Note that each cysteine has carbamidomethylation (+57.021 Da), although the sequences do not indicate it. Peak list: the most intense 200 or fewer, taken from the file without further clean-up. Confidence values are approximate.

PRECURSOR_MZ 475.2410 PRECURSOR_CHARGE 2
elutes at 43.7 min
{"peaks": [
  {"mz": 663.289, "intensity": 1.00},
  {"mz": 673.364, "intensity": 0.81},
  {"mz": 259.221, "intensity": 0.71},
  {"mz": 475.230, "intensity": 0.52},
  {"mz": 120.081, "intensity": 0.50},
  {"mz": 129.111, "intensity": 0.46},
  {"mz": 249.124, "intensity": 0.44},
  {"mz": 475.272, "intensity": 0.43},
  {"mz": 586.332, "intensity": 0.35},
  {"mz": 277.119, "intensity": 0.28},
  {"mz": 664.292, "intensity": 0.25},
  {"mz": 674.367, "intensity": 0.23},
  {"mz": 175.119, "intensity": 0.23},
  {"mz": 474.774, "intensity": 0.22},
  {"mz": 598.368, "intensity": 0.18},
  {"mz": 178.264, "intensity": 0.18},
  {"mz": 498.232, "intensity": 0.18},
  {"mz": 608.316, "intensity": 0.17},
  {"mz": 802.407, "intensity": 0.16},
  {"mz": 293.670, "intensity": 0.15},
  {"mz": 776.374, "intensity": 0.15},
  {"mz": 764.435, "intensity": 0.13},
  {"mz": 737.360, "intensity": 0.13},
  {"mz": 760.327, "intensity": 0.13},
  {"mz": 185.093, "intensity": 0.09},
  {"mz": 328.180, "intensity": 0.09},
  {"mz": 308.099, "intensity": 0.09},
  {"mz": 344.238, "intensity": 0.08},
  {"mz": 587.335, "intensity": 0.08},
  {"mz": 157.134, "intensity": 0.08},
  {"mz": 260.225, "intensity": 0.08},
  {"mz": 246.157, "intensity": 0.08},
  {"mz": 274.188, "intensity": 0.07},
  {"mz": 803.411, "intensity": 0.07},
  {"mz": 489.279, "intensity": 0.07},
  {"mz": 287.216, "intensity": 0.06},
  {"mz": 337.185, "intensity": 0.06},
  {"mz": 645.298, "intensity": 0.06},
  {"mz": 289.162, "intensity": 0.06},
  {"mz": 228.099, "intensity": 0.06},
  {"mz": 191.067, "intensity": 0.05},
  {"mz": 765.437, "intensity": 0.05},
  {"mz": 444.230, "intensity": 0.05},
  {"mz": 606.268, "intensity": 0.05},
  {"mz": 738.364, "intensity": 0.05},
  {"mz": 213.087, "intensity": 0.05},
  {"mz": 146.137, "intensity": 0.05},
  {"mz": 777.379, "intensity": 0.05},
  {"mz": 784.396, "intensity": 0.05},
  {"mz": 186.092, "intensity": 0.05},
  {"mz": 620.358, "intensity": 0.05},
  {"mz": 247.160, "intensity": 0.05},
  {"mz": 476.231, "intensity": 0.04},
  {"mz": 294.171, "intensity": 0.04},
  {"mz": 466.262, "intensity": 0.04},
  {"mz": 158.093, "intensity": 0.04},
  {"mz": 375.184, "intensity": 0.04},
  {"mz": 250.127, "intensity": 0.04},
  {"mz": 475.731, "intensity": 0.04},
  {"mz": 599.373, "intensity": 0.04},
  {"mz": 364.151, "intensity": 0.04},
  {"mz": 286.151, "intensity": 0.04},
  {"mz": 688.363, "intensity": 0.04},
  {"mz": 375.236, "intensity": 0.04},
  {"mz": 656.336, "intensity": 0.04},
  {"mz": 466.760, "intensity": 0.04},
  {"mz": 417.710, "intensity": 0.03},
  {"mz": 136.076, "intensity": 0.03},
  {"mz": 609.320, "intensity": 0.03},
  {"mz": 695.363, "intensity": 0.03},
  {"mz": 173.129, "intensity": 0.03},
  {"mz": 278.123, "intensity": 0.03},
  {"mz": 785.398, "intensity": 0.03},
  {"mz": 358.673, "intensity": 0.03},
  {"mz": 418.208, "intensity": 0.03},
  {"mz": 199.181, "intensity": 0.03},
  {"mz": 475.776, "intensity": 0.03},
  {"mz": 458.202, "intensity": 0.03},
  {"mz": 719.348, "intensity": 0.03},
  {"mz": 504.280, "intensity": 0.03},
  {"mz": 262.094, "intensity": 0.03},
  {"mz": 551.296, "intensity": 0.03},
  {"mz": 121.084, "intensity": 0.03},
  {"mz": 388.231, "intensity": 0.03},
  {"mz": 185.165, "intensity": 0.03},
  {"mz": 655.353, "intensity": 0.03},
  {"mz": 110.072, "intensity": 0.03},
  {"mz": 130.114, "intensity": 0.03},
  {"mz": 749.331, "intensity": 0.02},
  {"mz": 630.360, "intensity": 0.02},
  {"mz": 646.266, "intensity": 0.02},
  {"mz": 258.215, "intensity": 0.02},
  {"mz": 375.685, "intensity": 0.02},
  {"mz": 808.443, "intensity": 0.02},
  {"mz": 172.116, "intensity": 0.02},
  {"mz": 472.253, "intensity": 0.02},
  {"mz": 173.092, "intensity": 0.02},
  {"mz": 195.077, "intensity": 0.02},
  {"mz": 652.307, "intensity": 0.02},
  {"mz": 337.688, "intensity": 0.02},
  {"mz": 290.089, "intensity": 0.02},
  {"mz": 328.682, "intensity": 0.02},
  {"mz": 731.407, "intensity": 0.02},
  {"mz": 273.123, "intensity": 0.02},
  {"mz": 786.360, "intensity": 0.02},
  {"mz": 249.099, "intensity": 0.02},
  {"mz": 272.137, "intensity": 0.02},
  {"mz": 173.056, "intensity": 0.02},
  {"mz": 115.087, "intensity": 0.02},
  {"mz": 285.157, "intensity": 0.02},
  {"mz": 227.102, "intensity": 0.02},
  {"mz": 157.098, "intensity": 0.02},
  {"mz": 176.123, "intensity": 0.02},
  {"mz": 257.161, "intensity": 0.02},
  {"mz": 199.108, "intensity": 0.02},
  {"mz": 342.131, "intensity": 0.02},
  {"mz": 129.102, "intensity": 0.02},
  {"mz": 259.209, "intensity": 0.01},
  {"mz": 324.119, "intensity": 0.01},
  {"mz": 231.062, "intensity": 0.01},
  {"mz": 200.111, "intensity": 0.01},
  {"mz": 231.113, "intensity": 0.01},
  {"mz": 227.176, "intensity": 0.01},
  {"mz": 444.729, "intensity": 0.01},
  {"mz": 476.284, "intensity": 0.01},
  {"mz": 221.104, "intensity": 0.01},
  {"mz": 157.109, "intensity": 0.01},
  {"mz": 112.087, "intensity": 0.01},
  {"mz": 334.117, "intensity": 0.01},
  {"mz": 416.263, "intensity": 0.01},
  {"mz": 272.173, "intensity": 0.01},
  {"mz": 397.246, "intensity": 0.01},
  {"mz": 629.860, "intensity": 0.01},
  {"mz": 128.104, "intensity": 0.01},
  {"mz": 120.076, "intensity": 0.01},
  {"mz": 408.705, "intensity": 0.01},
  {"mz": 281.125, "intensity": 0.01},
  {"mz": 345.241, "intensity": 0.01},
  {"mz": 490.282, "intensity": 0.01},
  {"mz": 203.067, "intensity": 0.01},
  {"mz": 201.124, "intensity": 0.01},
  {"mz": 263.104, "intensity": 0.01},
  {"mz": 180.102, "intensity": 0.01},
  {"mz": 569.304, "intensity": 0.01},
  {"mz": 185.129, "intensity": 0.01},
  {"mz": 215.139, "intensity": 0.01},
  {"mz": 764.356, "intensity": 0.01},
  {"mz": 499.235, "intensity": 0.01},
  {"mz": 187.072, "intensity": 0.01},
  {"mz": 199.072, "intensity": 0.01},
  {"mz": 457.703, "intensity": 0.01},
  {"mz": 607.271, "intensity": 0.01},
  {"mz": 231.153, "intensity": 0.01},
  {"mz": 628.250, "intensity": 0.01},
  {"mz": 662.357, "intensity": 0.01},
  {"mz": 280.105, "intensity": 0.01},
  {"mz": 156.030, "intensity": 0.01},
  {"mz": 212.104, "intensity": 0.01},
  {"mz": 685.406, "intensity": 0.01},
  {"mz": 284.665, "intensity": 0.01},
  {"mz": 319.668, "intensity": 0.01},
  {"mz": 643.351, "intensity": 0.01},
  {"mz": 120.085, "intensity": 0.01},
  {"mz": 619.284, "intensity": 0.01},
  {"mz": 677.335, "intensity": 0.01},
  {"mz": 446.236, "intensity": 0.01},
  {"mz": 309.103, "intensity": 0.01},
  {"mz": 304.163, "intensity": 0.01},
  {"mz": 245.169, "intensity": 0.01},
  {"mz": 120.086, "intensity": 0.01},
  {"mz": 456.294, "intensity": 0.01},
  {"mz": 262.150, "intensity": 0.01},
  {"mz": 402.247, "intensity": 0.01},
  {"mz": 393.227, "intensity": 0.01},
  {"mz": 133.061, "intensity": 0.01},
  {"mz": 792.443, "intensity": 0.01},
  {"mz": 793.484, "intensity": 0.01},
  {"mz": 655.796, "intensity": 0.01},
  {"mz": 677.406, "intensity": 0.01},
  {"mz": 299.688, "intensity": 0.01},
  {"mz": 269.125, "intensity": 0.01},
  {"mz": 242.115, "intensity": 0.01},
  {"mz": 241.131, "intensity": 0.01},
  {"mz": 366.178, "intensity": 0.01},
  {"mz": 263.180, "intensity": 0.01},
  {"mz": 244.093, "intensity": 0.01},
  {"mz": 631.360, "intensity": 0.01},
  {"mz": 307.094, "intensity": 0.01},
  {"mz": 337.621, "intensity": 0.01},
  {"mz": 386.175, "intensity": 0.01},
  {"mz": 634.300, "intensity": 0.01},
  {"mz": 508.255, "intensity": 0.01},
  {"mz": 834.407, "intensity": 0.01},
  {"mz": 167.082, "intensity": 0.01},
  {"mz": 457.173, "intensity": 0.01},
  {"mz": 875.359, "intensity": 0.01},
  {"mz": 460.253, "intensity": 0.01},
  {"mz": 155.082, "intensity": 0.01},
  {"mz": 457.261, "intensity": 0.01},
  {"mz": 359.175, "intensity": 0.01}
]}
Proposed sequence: FESPNTVR (confidence 99%)
Molecular formula: C41H64N12O14 | Monoisotopic mass: 948.4665 Da | Backbone bonds with an ion: 7 of 7 | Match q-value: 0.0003 | Order taken from the database: none
Matched peaks:
immonium R-NH3 112.087
immonium F 120.081
immonium F 13C 121.084
y(1)-H2O 157.109
y(1)-NH3 158.093
y(1) 175.119
y(1) 13C 176.123
a(2) 249.124
a(2) 13C 250.127
y(2)-NH3 257.161
y(2) 274.188
b(2) 277.119
b(2) 13C 278.123
y(5)-H2O++ 284.665
y(5)-NH3++ 285.157
y(5)++ 293.670
y(5)++ 13C 294.171
y(6)-H2O++ 328.180
y(6)-H2O++ 13C 328.682
y(6)++ 337.185
y(6)++ 13C 337.688
b(3) 364.151
y(3) 375.236
y(4)-NH3 472.253
y(4) 489.279
y(4) 13C 490.282
y(5)-NH3 569.304
y(5) 586.332
y(5) 13C 587.335
y(6)-H2O 655.353
y(6)-NH3 656.336
y(6) 673.364
y(6) 13C 674.367
y(7)-H2O 784.396
y(7)-H2O 13C 785.398
y(7) 802.407
y(7) 13C 803.411

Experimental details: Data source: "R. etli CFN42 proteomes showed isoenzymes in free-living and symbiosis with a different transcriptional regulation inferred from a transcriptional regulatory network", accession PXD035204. Organism of origin: Rhizobium etli CFN 42. The sample: strain: CFN42; material: free-living cells; setting: free-living culture; time: 6 h growth; medium: minimal medium with ammonium chloride and succinate. Digestion protease: trypsin. Data were collected with HCD fragmentation on LTQ.